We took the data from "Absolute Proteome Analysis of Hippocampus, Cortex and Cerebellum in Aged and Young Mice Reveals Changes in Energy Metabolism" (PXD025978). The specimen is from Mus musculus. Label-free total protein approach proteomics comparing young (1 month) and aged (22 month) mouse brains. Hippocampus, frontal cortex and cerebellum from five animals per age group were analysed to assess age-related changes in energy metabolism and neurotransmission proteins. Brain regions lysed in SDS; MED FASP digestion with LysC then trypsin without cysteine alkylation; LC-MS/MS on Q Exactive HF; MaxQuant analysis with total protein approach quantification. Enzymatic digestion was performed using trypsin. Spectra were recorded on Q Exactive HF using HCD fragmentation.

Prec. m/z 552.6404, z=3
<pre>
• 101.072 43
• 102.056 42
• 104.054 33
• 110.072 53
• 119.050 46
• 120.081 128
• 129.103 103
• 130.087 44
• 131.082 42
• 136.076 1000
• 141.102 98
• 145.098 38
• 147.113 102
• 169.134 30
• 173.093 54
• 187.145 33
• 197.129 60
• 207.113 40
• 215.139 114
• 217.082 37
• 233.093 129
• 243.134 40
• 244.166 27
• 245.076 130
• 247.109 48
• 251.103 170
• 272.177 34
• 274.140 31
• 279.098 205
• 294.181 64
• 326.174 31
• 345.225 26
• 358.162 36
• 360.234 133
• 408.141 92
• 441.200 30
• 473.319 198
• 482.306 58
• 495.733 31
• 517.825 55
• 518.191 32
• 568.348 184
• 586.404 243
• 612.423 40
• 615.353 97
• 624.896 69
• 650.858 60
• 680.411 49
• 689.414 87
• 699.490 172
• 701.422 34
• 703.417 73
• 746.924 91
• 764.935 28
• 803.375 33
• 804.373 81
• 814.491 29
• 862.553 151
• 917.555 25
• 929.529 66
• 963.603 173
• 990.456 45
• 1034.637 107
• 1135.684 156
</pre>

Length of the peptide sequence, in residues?
It contains 14 residues.

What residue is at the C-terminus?
Lysine, K.

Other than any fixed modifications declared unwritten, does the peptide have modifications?
No, there is none to report.

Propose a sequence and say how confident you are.
YDEITATYLLLGRK - confident, 99%

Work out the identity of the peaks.
imm(E) at 102.056 | y1-H2O at 129.103 | y1-NH3 at 130.087 | imm(Y) at 136.076 | internal-TA-CO at 145.098 | y1 at 147.113 | internal-TA at 173.093 | internal-IT-CO at 187.145 | internal-IT-H2O at 197.129 | internal-IT at 215.139 | internal-DE-CO at 217.082 | internal-EI at 243.134 | internal-DE at 245.076 | a2 at 251.103 | internal-TAT at 274.140 | b2 at 279.098 | internal-DEI at 358.162 | y3 at 360.234 | b3 at 408.141 | y4 at 473.319 | y8++ at 482.306 | y9++ at 517.825 | y10++ at 568.348 | y5 at 586.404 | y12-H2O++ at 680.411 | y12++ at 689.414 | y6 at 699.490 | y13++ at 746.924 | y7 at 862.553 | y8 at 963.603 | y9 at 1034.637 | y10 at 1135.684

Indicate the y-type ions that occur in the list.
y1, y3, y4, y5, y6, y7, y8, y9, y10, y12 and y13.